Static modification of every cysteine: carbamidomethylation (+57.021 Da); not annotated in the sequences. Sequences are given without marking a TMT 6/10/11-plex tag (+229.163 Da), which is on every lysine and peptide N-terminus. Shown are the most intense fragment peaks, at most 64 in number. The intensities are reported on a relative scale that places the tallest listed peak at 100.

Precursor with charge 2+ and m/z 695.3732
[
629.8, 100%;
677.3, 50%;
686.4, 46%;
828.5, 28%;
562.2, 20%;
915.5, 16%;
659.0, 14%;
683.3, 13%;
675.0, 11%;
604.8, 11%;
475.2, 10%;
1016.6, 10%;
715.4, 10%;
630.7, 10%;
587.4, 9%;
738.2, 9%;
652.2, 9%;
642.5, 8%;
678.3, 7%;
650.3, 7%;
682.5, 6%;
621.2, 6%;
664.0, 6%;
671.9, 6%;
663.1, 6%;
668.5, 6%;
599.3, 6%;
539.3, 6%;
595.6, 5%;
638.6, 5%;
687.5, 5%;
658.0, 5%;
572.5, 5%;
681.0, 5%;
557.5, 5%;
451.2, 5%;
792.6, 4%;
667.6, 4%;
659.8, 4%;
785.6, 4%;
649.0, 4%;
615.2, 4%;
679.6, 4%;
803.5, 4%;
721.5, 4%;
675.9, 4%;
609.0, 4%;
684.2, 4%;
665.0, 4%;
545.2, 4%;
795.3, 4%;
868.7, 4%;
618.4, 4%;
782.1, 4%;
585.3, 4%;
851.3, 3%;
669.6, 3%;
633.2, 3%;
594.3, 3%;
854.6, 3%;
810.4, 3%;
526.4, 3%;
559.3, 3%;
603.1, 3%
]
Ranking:
1. DEIQISTGNAL, probability 0.99
Share of listed intensity explained: 28%
Backbone bonds with an ion: 5 of 10
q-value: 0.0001
Neutral mass: 1388.732 Da
Cleavage: one end was not made by the enzyme
Order taken from the database: D1-I3, G8-L11
Peak annotations:
[
629.8, 100% = ?;
677.3, 50% = ?;
686.4, 46% = precursor-H2O^2+;
828.5, 28% = b(5);
562.2, 20% = y(6);
915.5, 16% = b(6);
659.0, 14% = ?;
683.3, 13% = ?;
675.0, 11% = ?;
604.8, 11% = ?;
475.2, 10% = y(5);
1016.6, 10% = b(7);
715.4, 10% = b(4);
630.7, 10% = ?;
587.4, 9% = b(3);
738.2, 9% = ?;
652.2, 9% = ?;
642.5, 8% = ?;
678.3, 7% = ?;
650.3, 7% = ?;
682.5, 6% = ?;
621.2, 6% = ?;
664.0, 6% = ?;
671.9, 6% = ?;
663.1, 6% = ?;
668.5, 6% = ?;
599.3, 6% = ?;
539.3, 6% = ?;
595.6, 5% = ?;
638.6, 5% = ?;
687.5, 5% = ?;
658.0, 5% = ?;
572.5, 5% = ?;
681.0, 5% = ?;
557.5, 5% = ?;
451.2, 5% = ?;
792.6, 4% = ?;
667.6, 4% = ?;
659.8, 4% = ?;
785.6, 4% = ?;
649.0, 4% = ?;
615.2, 4% = ?;
679.6, 4% = ?;
803.5, 4% = y(8);
721.5, 4% = ?;
675.9, 4% = ?;
609.0, 4% = ?;
684.2, 4% = ?;
665.0, 4% = ?;
545.2, 4% = y(6)-NH3;
795.3, 4% = ?;
868.7, 4% = ?;
618.4, 4% = ?;
782.1, 4% = ?;
585.3, 4% = ?;
851.3, 3% = ?;
669.6, 3% = ?;
633.2, 3% = ?;
594.3, 3% = ?;
854.6, 3% = ?;
810.4, 3% = b(5)-H2O;
526.4, 3% = ?;
559.3, 3% = a(3);
603.1, 3% = ?
]

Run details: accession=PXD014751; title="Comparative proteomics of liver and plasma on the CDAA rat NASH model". organism=Rattus norvegicus. The enzyme used for digestion was trypsin. The mass spectrometer used was Orbitrap Fusion Lumos, with CID as the fragmentation method. Fragment masses are of low resolution, good to about 0.5 m/z.